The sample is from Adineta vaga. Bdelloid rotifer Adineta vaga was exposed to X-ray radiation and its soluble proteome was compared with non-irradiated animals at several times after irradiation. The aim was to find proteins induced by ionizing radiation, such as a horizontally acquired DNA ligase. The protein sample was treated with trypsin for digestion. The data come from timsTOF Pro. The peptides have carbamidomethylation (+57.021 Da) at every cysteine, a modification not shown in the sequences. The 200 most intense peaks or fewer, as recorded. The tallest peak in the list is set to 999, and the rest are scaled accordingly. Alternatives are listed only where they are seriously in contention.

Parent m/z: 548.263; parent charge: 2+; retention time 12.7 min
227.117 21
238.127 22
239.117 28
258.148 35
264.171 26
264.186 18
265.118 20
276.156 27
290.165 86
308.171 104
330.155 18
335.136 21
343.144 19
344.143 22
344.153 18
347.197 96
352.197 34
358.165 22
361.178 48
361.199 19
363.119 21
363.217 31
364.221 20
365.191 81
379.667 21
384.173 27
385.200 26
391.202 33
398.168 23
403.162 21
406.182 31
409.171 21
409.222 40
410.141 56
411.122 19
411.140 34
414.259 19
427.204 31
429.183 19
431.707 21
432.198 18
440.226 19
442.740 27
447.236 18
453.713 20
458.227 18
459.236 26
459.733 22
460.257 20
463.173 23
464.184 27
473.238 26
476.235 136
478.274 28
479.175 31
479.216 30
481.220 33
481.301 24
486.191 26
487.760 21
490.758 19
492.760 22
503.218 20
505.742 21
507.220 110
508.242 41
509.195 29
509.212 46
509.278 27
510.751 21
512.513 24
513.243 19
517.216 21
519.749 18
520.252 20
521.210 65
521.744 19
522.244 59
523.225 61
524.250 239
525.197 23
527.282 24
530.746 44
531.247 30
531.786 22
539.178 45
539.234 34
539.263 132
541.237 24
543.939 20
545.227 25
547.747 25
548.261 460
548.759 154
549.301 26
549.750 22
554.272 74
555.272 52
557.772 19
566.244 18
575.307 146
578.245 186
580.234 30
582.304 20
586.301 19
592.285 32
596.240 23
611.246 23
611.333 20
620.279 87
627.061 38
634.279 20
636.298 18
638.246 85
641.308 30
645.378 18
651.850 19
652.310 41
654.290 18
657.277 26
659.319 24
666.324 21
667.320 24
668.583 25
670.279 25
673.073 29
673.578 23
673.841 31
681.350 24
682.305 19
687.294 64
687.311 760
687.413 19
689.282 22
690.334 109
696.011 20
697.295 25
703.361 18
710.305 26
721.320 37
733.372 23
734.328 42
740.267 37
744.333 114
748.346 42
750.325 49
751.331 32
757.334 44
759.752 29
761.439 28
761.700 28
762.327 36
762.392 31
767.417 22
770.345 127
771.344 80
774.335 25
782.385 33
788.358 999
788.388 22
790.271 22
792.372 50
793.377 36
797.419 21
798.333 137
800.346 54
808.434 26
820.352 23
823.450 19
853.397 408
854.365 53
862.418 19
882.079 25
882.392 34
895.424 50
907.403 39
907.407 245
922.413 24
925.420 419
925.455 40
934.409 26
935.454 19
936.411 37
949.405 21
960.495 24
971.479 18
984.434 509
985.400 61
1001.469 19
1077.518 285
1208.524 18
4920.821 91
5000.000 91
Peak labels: 361.178 is y3, 524.250 is y4, 687.311 is y5, 344.153 is y5²⁺, 788.358 is y6, 925.420 is y7, 519.749 is y8²⁺, 308.171 is b3, 409.222 is b4, 507.220 is y4-NH3, 670.279 is y5-NH3, 770.345 is y6-H2O, 907.407 is y7-H2O, 510.751 is y8-H2O²⁺, 290.165 is b3-H2O, 391.202 is b4-H2O, 554.272 is b5-H2O, 788.388 is b7-H2O, 539.263 is parent-H2O²⁺, 265.118 is int TY, 352.197 is int IHT, 520.252 is y8²⁺ M+1, 555.272 is b5-H2O M+1, 771.344 is y6-H2O M+1
Assignment: GIHTYYADR - near certain
Molecular formula: C49H70N14O15; Matched intensity: 34%; Cleavages seen: 6 of 8; Neutral mass: 1094.511 Da; Residues the ladder does not order: A7-R9